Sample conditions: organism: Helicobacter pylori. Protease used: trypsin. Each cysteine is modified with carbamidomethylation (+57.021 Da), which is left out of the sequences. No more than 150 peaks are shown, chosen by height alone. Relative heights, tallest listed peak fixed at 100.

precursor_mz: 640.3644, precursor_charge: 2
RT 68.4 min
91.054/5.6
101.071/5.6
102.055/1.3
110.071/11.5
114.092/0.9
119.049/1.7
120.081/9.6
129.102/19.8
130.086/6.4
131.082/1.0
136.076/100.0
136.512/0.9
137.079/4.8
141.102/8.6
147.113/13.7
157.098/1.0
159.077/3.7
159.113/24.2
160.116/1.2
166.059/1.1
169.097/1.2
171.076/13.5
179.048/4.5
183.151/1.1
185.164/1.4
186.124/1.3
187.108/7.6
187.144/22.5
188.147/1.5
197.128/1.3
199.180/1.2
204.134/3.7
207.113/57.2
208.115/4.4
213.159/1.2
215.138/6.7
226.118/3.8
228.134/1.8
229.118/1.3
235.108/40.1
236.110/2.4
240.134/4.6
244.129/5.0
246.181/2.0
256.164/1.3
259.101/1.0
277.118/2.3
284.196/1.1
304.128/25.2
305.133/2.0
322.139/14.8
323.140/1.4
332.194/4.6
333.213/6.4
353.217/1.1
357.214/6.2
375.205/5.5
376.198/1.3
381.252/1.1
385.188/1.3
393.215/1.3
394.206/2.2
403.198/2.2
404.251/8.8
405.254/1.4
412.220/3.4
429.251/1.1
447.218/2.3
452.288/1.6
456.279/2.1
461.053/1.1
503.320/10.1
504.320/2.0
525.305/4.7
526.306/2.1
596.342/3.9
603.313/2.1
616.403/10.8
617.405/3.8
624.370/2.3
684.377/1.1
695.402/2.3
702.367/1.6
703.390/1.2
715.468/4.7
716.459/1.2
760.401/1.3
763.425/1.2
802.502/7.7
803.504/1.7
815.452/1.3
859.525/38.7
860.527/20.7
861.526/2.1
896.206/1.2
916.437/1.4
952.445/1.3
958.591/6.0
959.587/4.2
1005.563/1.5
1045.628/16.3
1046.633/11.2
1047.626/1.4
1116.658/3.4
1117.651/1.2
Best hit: YASVGSVIVASVK (confidence 99%)
Mods: none | Molecular formula: C58H98N14O18 | Share of listed intensity explained: 74% | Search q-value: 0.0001 | Protein: Large ribosomal subunit protein uL14 (rplN, P56039) | Location: 32-44 | Species: Helicobacter pylori
Annotated peaks: 129.102: y1-H2O+; 130.086: y1-NH3+; 131.082: internal AS-CO; 136.076: immonium Y; 137.079: immonium Y M+1; 147.113: y1+; 157.098: internal VG; 159.077: internal AS; 159.113: internal SV-CO; 160.116: internal SV-CO M+1; 169.097: internal SV-H2O; 185.164: internal VI-CO; 187.108: internal SV; 207.113: a2+; 208.115: a2+ M+1; 213.159: internal VI; 226.118: internal SVG-H2O; 235.108: b2+; 236.110: b2+ M+1; 244.129: internal SVG; 246.181: y2+; 284.196: internal IVA; 304.128: b3-H2O+; 305.133: b3-H2O+ M+1; 322.139: b3+; 323.140: b3+ M+1; 333.213: y3+; 357.214: internal GSVI; 403.198: b4-H2O+; 404.251: y4+; 405.254: y4+ M+1; 503.320: y5+; 504.320: y5+ M+1; 616.403: y6+; 617.405: y6+ M+1; 715.468: y7+; 802.502: y8+; 803.504: y8+ M+1; 859.525: y9+; 860.527: y9+ M+1; 861.526: y9+ M+2; 958.591: y10+; 959.587: y10+ M+1; 1045.628: y11+; 1046.633: y11+ M+1; 1116.658: y12+